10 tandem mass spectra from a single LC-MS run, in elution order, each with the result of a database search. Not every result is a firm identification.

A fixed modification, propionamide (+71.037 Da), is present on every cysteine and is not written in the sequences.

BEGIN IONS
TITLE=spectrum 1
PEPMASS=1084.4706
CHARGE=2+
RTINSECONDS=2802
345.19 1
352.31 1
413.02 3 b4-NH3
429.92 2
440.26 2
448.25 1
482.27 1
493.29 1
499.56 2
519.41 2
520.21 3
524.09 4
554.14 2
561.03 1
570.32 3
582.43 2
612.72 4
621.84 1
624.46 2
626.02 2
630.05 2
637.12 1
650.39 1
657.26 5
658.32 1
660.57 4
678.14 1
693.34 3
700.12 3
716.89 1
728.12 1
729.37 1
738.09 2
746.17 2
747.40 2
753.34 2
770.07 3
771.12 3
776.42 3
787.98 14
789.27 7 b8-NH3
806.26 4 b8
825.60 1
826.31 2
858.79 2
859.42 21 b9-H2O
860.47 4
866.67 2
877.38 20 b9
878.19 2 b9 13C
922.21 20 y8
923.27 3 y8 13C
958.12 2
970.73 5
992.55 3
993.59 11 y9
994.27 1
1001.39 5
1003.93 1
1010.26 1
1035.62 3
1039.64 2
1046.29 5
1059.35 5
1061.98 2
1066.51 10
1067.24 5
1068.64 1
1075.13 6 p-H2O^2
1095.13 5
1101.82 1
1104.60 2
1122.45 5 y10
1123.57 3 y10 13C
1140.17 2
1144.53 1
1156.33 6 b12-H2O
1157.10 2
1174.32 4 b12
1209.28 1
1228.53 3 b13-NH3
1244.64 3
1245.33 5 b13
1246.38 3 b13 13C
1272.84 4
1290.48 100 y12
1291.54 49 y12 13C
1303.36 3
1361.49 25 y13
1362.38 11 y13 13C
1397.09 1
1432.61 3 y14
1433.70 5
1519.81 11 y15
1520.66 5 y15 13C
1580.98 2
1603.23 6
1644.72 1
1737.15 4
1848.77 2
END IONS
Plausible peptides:
#1 QVMASMSAAPAEAPSCACGDK picked at isotope +1 (almost certain, 99%)
Chemical formula: C86H143N25O32S4
Protein match: Propanediol dehydratase small subunit PduE (pduE, A0A4V1GM22)

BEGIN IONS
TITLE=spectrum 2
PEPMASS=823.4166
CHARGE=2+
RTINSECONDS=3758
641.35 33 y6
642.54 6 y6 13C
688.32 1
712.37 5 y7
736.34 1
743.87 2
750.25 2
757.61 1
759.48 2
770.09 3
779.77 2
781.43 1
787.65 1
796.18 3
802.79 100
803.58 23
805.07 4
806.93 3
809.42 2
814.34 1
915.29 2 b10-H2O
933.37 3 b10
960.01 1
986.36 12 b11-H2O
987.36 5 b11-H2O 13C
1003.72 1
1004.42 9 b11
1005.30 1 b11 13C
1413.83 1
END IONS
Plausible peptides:
#1 LTAEGGGSFLAPPSQGR picked at isotope +1 (about even, 60%)

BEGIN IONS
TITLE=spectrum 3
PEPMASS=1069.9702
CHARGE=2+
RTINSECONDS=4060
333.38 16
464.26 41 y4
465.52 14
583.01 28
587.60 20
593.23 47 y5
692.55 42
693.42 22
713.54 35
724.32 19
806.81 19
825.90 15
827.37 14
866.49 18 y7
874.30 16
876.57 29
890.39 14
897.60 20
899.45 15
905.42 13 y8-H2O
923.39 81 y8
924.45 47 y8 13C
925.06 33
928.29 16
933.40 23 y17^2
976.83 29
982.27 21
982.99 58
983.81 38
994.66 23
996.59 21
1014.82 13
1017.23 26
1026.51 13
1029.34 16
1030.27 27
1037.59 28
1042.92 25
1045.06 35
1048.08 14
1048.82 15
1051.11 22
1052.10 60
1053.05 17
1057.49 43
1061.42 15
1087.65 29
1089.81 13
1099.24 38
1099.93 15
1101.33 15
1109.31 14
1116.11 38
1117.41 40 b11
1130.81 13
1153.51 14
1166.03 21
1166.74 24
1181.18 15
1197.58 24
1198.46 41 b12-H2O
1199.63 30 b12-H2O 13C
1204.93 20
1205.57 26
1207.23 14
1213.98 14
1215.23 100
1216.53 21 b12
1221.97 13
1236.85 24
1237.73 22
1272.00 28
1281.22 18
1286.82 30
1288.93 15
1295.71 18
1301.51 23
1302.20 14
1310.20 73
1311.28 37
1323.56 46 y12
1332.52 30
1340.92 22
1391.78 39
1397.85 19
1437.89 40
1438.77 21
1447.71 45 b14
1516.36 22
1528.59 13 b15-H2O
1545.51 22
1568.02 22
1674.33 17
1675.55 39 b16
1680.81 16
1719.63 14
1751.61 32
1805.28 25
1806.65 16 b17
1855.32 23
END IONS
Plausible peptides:
#1 TGDIANEN[+0.9840]SDVVGCVEMGEK (about even, 55%)
#2 TGDIAN[+0.9840]ENSDVVGCVEMGEK (less likely, 20%)
#3 TGDIANENSDVVGCVEMGEK picked at isotope +1 (less likely, 15%)
The 1 Da shift has two readings: isotope or deamidation.
Protein match: 3-isopropylmalate dehydrogenase (leuB, A0A4P9C698)

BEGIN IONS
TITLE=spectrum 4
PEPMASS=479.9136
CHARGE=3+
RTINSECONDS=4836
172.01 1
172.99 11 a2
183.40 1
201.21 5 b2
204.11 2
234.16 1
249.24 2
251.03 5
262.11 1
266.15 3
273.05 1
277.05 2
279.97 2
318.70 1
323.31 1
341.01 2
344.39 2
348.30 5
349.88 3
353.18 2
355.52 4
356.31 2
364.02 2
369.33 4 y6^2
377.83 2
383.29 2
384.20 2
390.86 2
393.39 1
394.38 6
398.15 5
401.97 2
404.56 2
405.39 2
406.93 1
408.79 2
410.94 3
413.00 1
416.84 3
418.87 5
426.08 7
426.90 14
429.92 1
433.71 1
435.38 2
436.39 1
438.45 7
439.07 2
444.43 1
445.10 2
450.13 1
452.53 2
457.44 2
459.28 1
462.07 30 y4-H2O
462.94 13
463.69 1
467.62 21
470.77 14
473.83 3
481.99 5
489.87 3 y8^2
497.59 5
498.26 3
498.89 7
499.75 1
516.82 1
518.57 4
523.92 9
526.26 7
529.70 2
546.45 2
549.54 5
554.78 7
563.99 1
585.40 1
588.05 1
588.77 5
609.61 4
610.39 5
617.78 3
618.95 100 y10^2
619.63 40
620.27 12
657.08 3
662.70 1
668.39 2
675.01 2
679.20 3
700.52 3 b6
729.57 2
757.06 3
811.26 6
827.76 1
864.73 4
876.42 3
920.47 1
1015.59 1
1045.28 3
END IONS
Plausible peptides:
#1 SLEEIQKEFEGK picked at isotope +1 (highly likely, 95%)
Chemical formula: C63H101N15O23
Protein match: Tryptophan--tRNA ligase (trpS, A0A4V1GMD9)

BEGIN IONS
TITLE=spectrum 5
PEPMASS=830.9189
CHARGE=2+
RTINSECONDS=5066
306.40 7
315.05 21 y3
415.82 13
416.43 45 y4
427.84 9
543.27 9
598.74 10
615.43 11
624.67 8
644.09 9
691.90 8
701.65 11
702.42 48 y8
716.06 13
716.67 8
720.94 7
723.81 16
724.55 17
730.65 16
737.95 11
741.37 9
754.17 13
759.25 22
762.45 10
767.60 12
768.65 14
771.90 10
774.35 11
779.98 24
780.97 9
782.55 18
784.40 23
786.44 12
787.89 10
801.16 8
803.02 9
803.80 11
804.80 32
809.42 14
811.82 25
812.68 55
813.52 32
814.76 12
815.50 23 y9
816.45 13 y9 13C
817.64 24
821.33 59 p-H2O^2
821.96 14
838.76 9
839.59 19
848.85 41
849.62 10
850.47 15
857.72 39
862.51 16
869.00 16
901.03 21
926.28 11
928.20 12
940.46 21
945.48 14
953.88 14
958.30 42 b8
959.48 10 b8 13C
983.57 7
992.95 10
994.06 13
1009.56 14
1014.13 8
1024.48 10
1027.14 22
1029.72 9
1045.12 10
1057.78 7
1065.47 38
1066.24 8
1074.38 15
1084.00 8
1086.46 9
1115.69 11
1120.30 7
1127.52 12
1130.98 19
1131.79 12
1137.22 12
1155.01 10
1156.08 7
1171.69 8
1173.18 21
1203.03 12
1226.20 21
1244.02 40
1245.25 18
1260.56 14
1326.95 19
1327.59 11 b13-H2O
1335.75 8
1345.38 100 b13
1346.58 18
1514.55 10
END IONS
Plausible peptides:
#1 EALCDELLSGAATPAK picked at isotope +1 (almost certain, 99%)
Chemical formula: C70H118N18O26S
Protein match: ABC transporter substrate-binding protein (CPZ25_018605, A0A4P9CC44)

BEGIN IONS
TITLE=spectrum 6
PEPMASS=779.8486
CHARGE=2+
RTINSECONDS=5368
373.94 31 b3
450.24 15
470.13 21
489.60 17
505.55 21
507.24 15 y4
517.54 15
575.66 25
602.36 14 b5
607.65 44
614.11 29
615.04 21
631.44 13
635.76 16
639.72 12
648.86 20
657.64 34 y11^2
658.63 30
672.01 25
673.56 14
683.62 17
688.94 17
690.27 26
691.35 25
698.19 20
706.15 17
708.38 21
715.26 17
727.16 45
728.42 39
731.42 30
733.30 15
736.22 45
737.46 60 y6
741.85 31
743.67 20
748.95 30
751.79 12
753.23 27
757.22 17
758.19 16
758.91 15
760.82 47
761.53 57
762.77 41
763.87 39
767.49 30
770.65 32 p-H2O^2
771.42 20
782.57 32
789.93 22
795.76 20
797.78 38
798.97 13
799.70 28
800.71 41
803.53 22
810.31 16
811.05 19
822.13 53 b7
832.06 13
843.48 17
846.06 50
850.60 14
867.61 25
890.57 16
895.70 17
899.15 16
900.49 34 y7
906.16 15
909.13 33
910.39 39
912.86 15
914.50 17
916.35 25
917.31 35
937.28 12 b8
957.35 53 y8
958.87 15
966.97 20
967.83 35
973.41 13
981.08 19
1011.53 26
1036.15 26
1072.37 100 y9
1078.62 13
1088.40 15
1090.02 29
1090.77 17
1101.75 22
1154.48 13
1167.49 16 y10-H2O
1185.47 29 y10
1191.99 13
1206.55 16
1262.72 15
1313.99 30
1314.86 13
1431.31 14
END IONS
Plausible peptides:
#1 MIELDGYN[+0.9840]DNFAR (highly likely, 95%)
Chemical formula: C67H99N17O24S
Precursor mass error: +3.6 ppm
Protein match: Cell division protein FtsZ (ftsZ, A0A2A5T9U2)

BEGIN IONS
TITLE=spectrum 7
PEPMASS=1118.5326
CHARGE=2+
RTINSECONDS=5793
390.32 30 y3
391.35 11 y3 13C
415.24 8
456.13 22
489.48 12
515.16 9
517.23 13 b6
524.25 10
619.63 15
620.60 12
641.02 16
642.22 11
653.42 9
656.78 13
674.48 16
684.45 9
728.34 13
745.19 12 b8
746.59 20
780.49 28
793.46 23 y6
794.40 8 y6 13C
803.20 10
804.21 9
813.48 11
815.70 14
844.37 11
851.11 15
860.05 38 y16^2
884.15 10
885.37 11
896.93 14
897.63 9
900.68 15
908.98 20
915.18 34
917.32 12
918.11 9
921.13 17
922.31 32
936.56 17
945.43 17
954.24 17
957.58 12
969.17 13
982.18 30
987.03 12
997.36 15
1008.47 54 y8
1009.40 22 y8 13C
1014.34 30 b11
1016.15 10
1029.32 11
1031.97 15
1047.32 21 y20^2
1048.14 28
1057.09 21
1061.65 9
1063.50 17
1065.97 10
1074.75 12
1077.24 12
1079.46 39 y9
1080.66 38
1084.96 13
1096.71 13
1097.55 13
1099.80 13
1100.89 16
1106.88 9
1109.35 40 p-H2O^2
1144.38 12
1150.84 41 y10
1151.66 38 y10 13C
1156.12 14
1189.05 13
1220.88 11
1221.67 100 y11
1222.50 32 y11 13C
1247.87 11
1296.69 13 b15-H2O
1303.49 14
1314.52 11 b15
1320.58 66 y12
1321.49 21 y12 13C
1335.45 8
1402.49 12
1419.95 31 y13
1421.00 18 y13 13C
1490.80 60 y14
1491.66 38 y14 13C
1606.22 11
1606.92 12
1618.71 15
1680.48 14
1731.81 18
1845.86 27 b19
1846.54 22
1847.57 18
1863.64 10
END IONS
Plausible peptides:
#1 AAMGADLDAVVAAASKCNDNTR picked at isotope +1 (highly likely, 95%)
Chemical formula: C89H151N29O34S2
Protein match: Dihydroxyacetone kinase subunit DhaK (CPZ25_014550, A0A4P9CD33)

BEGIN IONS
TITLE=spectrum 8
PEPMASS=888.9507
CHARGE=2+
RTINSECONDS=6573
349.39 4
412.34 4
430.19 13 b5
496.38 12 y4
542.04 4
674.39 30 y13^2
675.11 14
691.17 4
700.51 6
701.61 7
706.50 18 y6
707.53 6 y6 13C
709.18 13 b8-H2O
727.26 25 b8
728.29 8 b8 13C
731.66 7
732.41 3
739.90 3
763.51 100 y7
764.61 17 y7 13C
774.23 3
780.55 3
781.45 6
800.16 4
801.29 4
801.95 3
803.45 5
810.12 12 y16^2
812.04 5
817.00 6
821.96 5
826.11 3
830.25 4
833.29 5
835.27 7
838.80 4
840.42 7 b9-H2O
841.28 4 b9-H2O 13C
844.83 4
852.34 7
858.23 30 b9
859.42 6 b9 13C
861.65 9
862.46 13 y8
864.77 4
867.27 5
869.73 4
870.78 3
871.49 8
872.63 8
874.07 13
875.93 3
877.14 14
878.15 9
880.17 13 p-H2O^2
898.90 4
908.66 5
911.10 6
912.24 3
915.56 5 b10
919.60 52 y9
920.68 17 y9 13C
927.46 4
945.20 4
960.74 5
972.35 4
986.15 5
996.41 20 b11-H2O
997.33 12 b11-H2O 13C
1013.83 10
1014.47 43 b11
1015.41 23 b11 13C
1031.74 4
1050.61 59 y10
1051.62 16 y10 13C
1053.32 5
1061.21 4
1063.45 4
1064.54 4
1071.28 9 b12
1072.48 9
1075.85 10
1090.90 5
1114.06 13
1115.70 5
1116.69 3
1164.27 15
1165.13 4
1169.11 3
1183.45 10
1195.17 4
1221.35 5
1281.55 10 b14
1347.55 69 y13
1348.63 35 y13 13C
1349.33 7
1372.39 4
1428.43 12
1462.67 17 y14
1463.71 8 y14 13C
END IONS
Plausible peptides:
#1 SAGVDPSIMGVGPIFSSR (almost certain, 99%)
Chemical formula: C77H125N21O25S
Precursor mass error: -0.4 ppm
Protein match: Acetyl-CoA acetyltransferase (CPZ25_015195, A0A4V1GMA6)
Peptide ends: one end was not made by the enzyme

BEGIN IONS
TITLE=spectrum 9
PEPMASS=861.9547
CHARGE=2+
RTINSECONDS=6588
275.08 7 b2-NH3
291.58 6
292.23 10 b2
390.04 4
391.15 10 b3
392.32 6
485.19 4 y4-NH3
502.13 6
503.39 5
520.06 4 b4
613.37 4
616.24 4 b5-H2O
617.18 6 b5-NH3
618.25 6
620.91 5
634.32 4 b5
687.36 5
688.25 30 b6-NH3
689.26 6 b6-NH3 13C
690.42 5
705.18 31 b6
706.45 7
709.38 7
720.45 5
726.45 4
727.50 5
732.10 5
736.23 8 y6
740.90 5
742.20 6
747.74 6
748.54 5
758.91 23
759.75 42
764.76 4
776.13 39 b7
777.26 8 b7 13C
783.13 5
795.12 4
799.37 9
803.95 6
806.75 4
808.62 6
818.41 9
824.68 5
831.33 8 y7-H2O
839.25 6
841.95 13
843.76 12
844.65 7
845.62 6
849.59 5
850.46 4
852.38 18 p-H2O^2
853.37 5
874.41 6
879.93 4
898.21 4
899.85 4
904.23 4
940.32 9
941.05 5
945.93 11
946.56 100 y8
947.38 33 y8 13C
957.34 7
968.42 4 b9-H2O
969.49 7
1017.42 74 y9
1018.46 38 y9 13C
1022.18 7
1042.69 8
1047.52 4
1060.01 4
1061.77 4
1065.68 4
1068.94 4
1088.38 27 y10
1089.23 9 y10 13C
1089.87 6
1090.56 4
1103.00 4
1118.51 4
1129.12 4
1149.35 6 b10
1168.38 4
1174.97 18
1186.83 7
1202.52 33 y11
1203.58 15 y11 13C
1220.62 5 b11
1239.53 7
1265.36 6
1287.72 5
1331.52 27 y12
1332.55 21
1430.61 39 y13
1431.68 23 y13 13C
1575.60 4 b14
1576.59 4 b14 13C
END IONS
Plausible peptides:
#1 YQVENAAPLYAEILK picked at isotope +1 (almost certain, 99%)
Chemical formula: C80H124N18O24
Protein match: Protein-tyrosine-phosphatase (CPZ25_018965, A0A4P9CCE5)

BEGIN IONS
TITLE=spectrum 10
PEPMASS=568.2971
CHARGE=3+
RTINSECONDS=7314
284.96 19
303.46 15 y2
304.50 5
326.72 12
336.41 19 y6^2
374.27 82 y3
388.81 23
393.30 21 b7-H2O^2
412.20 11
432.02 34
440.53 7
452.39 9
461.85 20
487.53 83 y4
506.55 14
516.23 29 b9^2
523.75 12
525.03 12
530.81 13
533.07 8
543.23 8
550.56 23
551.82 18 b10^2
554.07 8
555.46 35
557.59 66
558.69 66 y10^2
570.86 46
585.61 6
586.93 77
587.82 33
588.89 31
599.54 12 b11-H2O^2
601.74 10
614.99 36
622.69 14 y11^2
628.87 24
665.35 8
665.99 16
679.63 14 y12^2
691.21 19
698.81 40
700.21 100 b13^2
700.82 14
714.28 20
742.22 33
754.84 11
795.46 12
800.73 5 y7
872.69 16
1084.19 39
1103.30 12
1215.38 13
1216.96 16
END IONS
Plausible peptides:
#1 ETNLESEVEALIAQR picked at isotope +1 (almost certain, 98%)
Chemical formula: C71H120N20O28
Protein match: Cysteine--tRNA ligase (cysS, A0A4P9C7G6)

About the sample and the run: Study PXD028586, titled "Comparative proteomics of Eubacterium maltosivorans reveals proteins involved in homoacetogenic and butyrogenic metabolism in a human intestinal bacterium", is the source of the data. Biological source: Eubacterium maltosivorans. Eubacterium maltosivorans, a human intestinal acetogen, was grown on lactate plus acetate, on H2/CO2, or on glucose to find proteins involved in lactate use and in the Wood-Ljungdahl pathway. Cell proteomes from each growth condition (three biological replicates each) were compared. The sample: material: cells; time: late exponential phase. The proteins had been digested by trypsin. Precursors were fragmented using CID; instrument: LTQ Orbitrap. Fragment masses are of low resolution, good to about 0.5 m/z.